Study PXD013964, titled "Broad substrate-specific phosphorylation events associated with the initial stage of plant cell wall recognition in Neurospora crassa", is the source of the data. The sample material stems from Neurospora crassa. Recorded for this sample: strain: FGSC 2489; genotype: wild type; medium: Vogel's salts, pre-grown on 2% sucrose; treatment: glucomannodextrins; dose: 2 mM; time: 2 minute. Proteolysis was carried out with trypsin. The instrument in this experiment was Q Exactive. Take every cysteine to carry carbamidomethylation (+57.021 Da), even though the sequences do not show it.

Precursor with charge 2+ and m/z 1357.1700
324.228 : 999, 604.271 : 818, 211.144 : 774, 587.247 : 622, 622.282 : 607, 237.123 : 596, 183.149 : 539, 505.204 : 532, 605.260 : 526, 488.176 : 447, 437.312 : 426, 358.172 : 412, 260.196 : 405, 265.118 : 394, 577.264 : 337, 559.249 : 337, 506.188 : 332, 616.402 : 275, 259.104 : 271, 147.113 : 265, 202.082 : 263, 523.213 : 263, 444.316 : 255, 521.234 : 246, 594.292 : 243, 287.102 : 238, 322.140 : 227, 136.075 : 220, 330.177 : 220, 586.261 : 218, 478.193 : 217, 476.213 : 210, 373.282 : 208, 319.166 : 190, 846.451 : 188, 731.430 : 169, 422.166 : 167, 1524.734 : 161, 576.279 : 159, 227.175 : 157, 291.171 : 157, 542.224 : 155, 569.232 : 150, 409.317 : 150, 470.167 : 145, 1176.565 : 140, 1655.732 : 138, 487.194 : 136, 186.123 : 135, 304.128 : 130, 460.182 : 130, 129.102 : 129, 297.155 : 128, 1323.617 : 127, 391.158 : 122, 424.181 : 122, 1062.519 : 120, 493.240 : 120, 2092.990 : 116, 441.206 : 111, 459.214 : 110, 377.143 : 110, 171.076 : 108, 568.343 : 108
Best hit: TYGSNVPILLMNSFNTDDDTAAIIK [99%]
Modifications: none; Chemical formula: C119H189N29O41S; Calculated monoisotopic mass: 2712.3316 Da; Source protein: UTP--glucose-1-phosphate uridylyltransferase (NCU02797, Q7SEL5); Taxon: Neurospora crassa; Order not shown by the fragments: T1-Y2, S4-N5, P7-L10, N12-S13, T16-D17, T20-A21
Annotation: 129.102 = y1-H2O; 136.075 = imm Y; 147.113 = y1; 183.149 = int(PI-CO); 202.082 = int(SN); 211.144 = int(PI); 227.175 = int(IL); 237.123 = a2; 259.104 = int(GSN); 260.196 = y2; 265.118 = b2; 304.128 = b3-H2O; 322.140 = b3; 324.228 = int(PIL); 358.172 = int(GSNV); 373.282 = y3; 391.158 = b4-H2O; 422.166 = int(YGSN); 437.312 = int(PILL); 444.316 = y4; 478.193 = int(FNTD); 505.204 = b5-H2O; 506.188 = b5-NH3; 523.213 = b5; 604.271 = b6-H2O; 605.260 = b6-NH3; 616.402 = y6; 622.282 = b6; 731.430 = y7; 846.451 = y8; 1062.519 = y10; 1176.565 = y11; 1323.617 = y12; 1524.734 = y14; 1655.732 = y15